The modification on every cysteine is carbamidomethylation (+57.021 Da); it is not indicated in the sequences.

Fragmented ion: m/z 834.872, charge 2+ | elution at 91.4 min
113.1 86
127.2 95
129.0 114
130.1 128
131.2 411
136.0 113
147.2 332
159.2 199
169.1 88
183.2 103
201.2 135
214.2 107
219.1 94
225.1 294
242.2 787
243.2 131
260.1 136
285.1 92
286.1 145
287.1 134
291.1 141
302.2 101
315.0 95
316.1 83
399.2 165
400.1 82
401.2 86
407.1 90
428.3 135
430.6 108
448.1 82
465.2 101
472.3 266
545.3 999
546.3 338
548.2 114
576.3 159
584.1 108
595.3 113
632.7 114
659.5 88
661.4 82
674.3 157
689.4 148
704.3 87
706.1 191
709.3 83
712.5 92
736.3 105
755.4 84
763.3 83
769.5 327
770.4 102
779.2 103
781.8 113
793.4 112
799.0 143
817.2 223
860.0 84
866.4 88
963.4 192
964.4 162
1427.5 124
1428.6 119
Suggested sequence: IQWDYECEPGMIK
How sure: secure, 99%
Elemental formula: C74H109N17O23S2
Intensity explained: 46%
Backbone bonds with an ion: 8 of 12
Neutral mass: 1667.729 Da
Order not fixed by the main ion series: I1-Q2, D4-Y5, E6-C7, G10-M11
Identified fragments:
m/z 130.1: y1-NH3
m/z 136.0: immonium Y
m/z 147.2: y1
m/z 159.2: immonium W
m/z 214.2: a2
m/z 225.1: b2-NH3
m/z 242.2: b2
m/z 260.1: y2
m/z 428.3: b3
m/z 448.1: y4
m/z 545.3: y5
m/z 546.3: y5 M+1
m/z 674.3: y6
m/z 689.4: b5-NH3
m/z 769.5: y12-H2O++
m/z 963.4: y8
m/z 1427.5: y11
m/z 1428.6: y11 M+1

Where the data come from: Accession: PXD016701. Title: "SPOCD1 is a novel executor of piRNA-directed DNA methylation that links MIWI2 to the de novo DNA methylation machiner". Organism(s): Mus musculus. Experimental condition: material: foetal testis; time: embryonic day 16.5; genotype: wild type; treatment: benzonase; extract: anti-HA immunoprecipitation. Proteolytic enzyme: trypsin. The instrument in this experiment was Orbitrap Fusion Lumos; ions were fragmented by HCD. The fragment scans are low resolution (about ±0.5 m/z).